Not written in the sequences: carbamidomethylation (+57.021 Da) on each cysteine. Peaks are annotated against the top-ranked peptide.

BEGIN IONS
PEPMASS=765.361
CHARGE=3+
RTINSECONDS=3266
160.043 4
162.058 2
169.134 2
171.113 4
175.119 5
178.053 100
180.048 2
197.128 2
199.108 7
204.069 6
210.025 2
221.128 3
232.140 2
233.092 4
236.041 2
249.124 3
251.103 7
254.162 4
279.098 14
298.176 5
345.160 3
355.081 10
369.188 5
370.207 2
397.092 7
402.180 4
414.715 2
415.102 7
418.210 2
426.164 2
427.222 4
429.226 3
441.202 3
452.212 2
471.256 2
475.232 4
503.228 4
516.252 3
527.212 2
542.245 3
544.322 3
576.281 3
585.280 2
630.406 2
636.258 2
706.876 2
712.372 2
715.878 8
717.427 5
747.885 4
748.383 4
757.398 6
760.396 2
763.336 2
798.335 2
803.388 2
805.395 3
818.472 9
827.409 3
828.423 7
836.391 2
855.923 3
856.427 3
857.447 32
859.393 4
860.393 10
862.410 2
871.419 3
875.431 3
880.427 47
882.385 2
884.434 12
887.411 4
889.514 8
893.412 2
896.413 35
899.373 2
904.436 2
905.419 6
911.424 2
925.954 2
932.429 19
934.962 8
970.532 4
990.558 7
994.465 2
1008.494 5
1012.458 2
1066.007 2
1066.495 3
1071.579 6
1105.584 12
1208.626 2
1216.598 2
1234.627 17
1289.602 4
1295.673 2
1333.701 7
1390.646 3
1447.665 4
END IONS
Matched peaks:
857.447	y8
279.098	b2
884.434	y18^2
934.962	y19^2
251.103	a2
1071.579	y10
1008.494	y20^2
298.176	internal-IPS
175.119	y1
970.532	y9
748.383	y15^2+i
427.222	internal-IPSE
747.885	y15^2
856.427	y17^2+i
429.226	y8^2
875.431	y18-H2O^2
805.395	y16^2
544.322	y5
855.923	y17^2
426.164	b3
925.954	y19-H2O^2
1066.007	y21^2
712.372	y14^2
370.207	internal-AGQI
1295.673	y12
760.396	y7
1208.626	y11
527.212	b4
First choice: YDFTGTDAGASHTIPSEAGQIR [99%]
PTMs: none; Explained intensity: 23%; Cleavages seen: 16 of 21; Protein: Translation initiation factor 5A C-terminal domain-containing protein (Esi_0000_0612, D8LBS0); Species: Ectocarpus siliculosus; Peptide ends: one end was not made by the enzyme; Residues the ladder does not order: G9-A10, S16-E17, A18-I21

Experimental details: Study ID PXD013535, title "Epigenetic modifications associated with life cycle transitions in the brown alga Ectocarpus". The sample was sourced from Ectocarpus siliculosus. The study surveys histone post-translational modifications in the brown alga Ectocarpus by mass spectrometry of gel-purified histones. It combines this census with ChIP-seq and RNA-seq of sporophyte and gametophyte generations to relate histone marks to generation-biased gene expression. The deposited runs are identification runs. The proteins underwent trypsin digestion. Instrument: Q Exactive HF-X, HCD.